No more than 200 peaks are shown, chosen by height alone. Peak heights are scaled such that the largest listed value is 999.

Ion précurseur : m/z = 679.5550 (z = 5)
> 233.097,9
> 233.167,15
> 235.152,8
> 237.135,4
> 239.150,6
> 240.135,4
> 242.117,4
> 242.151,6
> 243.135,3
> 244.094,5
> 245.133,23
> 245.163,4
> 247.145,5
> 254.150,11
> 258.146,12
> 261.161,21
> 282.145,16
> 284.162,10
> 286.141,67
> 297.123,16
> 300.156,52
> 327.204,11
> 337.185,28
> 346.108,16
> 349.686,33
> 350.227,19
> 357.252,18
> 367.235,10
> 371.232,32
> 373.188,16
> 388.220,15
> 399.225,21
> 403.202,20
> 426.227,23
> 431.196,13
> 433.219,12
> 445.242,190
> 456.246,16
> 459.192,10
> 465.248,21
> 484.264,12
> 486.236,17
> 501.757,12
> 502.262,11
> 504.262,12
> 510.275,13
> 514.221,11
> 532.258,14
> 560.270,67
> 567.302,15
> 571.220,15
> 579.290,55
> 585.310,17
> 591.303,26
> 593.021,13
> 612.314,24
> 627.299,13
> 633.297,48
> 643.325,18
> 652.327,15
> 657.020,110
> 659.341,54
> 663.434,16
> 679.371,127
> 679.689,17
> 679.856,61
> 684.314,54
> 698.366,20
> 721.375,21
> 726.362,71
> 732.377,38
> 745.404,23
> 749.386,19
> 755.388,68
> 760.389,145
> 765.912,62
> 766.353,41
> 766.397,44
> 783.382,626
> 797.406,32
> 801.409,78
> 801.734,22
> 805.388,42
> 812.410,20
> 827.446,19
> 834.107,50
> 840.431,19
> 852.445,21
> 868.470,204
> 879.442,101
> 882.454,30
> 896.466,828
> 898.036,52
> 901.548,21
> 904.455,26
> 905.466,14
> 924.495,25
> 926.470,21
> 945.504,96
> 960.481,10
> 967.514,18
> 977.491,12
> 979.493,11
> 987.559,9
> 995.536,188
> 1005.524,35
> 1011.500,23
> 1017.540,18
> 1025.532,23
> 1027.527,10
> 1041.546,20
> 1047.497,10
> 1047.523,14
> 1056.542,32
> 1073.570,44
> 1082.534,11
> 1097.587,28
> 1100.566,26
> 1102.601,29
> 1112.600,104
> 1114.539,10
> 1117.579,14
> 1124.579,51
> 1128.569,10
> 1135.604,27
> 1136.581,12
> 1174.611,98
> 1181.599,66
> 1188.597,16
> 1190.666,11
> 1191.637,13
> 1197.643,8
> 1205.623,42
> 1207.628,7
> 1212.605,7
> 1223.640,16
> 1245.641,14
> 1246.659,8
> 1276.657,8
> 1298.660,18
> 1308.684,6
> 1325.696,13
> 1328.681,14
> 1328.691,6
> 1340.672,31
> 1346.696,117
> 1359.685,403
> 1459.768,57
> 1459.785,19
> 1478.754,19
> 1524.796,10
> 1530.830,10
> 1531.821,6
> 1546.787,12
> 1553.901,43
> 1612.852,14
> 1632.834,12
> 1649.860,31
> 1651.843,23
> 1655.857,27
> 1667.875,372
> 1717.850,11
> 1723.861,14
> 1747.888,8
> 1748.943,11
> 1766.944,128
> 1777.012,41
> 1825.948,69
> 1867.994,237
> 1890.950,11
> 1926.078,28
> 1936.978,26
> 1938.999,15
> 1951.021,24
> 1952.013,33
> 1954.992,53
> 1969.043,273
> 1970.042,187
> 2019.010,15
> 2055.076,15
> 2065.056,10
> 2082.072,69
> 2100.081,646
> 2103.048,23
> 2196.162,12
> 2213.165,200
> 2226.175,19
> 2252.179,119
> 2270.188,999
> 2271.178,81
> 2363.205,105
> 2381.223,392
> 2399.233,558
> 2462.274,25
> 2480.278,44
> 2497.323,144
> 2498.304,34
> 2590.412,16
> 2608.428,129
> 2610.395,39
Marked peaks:
- 233.097: MT internal
- 237.135: VH internal
- 242.117: GPS internal
- 245.133: LM internal
- 282.145: EGL-18 internal
- 286.141: VEG internal
- 300.156: EGL internal
- 388.220: y4
- 399.225: GIVE internal
- 403.202: GLMT internal
- 431.196: EGLM internal
- 445.242: y5
- 465.248: b4
- 560.270: y6
- 579.290: b5
- 591.303: b11(2+)
- 657.020: y19(3+)
- 659.341: y7
- 698.366: a6
- 726.362: b6
- 755.388: a7
- 760.389: y8
- 765.912: y15(2+)
- 766.353: b7-17
- 783.382: b7
- 868.470: a8
- 879.442: b8-17
- 896.466: b8
- 945.504: y9
- 995.536: b9
- 1041.546: y20-18(2+)
- 1056.542: y10-17
- 1073.570: y10
- 1124.579: b10
- 1135.604: y22(2+)
- 1174.611: y11
- 1181.599: b11
- 1245.641: y12
- 1308.684: b24-18(2+)
- 1325.696: y26-18(2+)
- 1328.681: y13-18
- 1346.696: y13
- 1459.768: y14
- 1530.830: y15
- 1531.821: y15+i
- 1649.860: y16-18
- 1667.875: y16
- 1748.943: y17-18
- 1766.944: y17
- 1867.994: y18
- 1951.021: y19-18
- 1952.013: y19-17
- 1969.043: y19
- 1970.042: y19+i
- 2082.072: y20-18
- 2100.081: y20
- 2213.165: y21
- 2252.179: y22-18
- 2270.188: y22
- 2271.178: y22+i
- 2381.223: y23-18
- 2399.233: y23
- 2480.278: y24-18
Matches:
* VIHDNFGIVEGLMTTVHAITATQK(cam)TVDGPSGK (0.75)

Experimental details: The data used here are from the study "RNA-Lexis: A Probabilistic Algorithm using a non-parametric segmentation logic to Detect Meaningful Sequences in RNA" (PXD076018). Sample source (organism): Homo sapiens. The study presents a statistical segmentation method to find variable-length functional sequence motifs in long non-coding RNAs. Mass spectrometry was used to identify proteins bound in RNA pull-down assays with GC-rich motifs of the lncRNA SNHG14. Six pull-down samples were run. Digestion of the proteins employed trypsin. Instrument of acquisition: Orbitrap Exploris 480. Charge deconvolution was applied to those fragments whose charge was readable.